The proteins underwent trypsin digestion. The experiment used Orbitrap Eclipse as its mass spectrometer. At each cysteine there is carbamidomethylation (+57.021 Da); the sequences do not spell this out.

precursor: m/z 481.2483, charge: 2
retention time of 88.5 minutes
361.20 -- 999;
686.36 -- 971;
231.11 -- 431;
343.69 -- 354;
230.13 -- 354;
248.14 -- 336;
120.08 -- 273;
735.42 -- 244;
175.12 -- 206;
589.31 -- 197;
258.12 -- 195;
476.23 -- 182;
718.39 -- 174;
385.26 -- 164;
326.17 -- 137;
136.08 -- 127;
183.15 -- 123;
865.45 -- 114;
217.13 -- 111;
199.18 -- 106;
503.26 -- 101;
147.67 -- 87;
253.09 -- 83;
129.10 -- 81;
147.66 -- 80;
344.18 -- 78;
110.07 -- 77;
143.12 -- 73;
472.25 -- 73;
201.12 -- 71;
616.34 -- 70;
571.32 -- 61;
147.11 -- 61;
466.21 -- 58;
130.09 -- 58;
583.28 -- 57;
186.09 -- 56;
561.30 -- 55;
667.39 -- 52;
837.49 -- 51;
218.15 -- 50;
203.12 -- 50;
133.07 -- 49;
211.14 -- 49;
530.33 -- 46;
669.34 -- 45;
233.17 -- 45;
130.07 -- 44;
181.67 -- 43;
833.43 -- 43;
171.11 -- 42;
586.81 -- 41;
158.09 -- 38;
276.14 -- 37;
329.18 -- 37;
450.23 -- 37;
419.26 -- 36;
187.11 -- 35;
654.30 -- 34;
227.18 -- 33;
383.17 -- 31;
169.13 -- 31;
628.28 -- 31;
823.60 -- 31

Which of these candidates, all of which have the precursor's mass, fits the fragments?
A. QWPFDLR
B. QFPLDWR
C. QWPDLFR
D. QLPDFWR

B, i.e. QFPLDWR. Matches among the b and y ions: 2 for A, 8 for B, 2 for C and 3 for D.

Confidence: 99%
Ion assignments:
120.08 immonium F
158.09 y1-NH3
175.12 y1
183.15 internal PL-CO
211.14 internal PL
248.14 a2
258.12 b2-H2O
276.14 b2
326.17 internal PLD
343.69 y5^2
361.20 y2
472.25 precursor-H2O^2
476.23 y3
589.31 y4
669.34 y5-NH3
686.36 y5
833.43 y6